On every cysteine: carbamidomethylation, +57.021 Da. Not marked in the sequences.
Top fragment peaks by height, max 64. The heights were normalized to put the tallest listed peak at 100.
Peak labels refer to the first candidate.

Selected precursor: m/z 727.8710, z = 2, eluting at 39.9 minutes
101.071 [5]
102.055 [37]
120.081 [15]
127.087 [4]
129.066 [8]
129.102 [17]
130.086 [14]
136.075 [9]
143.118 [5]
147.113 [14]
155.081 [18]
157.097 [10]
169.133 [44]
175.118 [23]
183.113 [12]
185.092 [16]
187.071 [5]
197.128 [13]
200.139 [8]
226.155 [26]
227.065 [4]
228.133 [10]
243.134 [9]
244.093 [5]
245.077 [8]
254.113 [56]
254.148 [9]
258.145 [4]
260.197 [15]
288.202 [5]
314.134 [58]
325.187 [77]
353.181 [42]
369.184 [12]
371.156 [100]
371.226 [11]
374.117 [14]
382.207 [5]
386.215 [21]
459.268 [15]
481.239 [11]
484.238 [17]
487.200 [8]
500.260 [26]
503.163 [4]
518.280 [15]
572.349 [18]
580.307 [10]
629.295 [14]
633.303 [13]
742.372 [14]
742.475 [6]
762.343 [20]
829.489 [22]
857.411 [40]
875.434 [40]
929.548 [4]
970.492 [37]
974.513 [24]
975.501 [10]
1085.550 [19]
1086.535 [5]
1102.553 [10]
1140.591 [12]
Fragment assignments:
147.113 → y1 +K
260.197 → y2 +L
518.280 → y4 +EE
633.303 → y5 +D
762.343 → y6 +E
875.434 → y7 +L
974.513 → y8 +V
1102.553 → y9 +Q
254.113 → b3 +[Acetyl]-GGP
353.181 → b4 +V
481.239 → b5 +Q
580.307 → b6 +V
129.102 → y1-H2O
130.086 → y1-NH3
371.226 → y3-H2O
857.411 → y7-H2O
129.066 → a2
325.187 → a4
254.148 → internal GPV
374.117 → internal EDE
382.207 → internal GPVQ
487.200 → internal LEDE
503.163 → internal EDEE
101.071 → imm Q
102.055 → imm E
Peptide: [Acetyl]-GGPVQVLEDEELK
Confidence: 0.99
Modified residues: acetylation on the N-terminus; Intensity explained: 44%; Protein's organism: Homo sapiens; Precursor neutral mass: 1453.727 Da

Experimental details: The sample is from Homo sapiens. Sample conditions: run type: fraction series; material: post-mortem brain tissue; clinical group: dementia; fraction: ERLIC fraction 14. The proteins underwent trypsin digestion. Acquired with HCD fragmentation.